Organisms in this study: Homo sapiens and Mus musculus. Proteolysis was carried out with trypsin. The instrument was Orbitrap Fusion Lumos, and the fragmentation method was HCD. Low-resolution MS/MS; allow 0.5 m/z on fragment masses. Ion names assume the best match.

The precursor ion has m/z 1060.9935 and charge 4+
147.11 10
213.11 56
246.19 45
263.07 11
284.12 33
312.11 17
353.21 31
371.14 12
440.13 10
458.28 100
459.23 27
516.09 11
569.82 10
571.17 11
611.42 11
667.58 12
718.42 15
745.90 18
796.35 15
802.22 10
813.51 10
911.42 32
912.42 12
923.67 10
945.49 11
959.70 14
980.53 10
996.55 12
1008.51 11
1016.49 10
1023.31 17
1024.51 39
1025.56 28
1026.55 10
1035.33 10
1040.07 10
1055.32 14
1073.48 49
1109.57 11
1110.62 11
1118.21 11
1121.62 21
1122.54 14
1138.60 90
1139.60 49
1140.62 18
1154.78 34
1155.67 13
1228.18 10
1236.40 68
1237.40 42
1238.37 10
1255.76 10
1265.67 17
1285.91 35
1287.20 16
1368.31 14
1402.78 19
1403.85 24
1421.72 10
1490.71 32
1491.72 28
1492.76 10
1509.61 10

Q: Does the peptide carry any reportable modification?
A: Yes, the peptide carries N-ethylmaleimide on C19.

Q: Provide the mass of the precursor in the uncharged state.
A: Neutral mass: 4239.945 Da; formula: (m/z − 1.00728) × 4.

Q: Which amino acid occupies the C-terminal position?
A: Lysine, K.

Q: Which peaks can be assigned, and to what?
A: y1 = 147.11; y2 = 246.19; y4 = 458.28; y6 = 718.42; y8 = 980.53; y9 = 1109.57; y11 = 1265.67; y12 = 1402.78; y14++ = 802.22; y16++ = 923.67; y19++ = 1154.78; y20++ = 1236.40; y21++ = 1285.91; y26+++ = 1035.33; b6 = 611.42; b8 = 911.42; b9 = 1024.51; b10 = 1138.60; b10++ = 569.82; b13 = 1421.72; b21++ = 1255.76; b10-NH3 = 1121.62; b14-H2O = 1490.71; b18-H2O++ = 1040.07; a9 = 996.55; y18++ or y27+++ = 1073.48; y4 isotope = 459.23; b8 isotope = 912.42; b9 isotope = 1025.56; b10-NH3 isotope = 1122.54; b10 isotope = 1139.60

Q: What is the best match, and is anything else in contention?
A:
  IPDPSTWNLNPDASYVYYC(nem)ANETVHGVEFDFIPDVK (prob. 99%)